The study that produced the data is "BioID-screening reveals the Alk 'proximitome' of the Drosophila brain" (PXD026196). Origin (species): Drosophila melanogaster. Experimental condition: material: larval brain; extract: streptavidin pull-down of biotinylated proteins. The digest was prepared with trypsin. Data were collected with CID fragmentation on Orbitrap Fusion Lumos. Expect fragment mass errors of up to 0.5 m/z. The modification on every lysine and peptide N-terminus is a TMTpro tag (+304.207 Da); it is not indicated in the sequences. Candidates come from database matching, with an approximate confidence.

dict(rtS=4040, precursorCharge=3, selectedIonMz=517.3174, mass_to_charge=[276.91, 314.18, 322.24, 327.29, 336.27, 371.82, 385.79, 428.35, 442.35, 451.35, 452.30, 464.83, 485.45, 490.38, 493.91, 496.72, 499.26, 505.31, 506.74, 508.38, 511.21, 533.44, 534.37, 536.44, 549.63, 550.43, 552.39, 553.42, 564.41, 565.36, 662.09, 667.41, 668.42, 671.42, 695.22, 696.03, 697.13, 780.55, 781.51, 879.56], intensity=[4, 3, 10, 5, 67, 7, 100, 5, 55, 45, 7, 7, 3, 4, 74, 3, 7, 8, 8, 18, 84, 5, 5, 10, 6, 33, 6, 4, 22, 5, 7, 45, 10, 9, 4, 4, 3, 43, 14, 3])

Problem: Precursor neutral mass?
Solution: Evaluating 3 × (m/z − 1.00728) gives 1548.930 Da.

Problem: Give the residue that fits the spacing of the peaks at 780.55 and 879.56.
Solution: Gap of 99.01 observed, consistent with residue mass 99.07 for valine (V).

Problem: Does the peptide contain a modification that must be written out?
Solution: No modification to report.

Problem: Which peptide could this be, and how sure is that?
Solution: AGTHVLCIK (prob. 99%)

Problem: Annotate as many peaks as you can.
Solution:
* 451.35 = y1
* 564.41 = y2
* 667.41 = y3
* 780.55 = y4
* 879.56 = y5
* 671.42 = b4
* 336.27 = b4(2+)
* 385.79 = b5(2+)
* 442.35 = b6(2+)
* 493.91 = b7(2+)
* 550.43 = b8(2+)
* 327.29 = b4-18(2+)
* 452.30 = y1+i
* 565.36 = y2+i
* 668.42 = y3+i
* 781.51 = y4+i

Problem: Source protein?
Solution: Pyruvate carboxylase (Pcb, Q0E9E2), residues 752 to 760.

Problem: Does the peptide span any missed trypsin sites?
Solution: Zero missed sites.

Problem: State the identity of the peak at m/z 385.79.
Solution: That peak, m/z 385.79, is b5(2+): the first 5 residues (AGTHV), charge 2+.

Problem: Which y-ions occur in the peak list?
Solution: y1, y2, y3, y4 and y5.